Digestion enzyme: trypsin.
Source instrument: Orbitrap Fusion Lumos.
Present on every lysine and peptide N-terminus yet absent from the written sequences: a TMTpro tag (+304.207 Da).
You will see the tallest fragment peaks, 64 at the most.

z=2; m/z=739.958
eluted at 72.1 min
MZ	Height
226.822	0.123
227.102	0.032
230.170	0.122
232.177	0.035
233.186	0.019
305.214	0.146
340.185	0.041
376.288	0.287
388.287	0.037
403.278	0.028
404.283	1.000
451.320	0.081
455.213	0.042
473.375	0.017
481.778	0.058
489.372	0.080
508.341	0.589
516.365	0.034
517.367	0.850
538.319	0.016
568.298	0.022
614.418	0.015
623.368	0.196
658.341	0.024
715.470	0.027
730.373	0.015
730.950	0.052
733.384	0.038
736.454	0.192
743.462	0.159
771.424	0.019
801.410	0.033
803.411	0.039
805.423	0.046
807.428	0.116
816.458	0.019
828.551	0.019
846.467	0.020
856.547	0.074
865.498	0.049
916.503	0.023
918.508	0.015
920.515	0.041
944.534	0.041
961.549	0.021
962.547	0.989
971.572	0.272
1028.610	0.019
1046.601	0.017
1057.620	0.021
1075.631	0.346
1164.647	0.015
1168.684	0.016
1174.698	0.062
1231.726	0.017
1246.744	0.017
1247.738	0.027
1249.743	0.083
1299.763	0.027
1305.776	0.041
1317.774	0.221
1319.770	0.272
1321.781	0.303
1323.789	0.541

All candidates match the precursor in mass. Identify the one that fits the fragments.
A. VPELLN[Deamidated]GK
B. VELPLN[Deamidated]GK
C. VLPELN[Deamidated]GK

C - VLPELN[Deamidated]GK.

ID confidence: 98%
Fragment assignments: int(PE) at 227.102, intact tag at 305.214, int(LPE) at 340.185, a1+ at 376.288, b1+ at 404.283, y1+ at 451.320, int(PELN[Deamidated]) at 455.213, y6++ at 481.778, a2+ at 489.372, y2+ at 508.341, b2+ at 517.367, y7++ at 538.319, b3+ at 614.418, y3+ at 623.368, a4+ at 715.470, parent-H2O++ at 730.950, y4+ at 736.454, b4+ at 743.462, a5+ at 828.551, b5+ at 856.547, y5+ at 865.498, y6-H2O+ at 944.534, y6+ at 962.547, b6+ at 971.572, y7-H2O+ at 1057.620, y7+ at 1075.631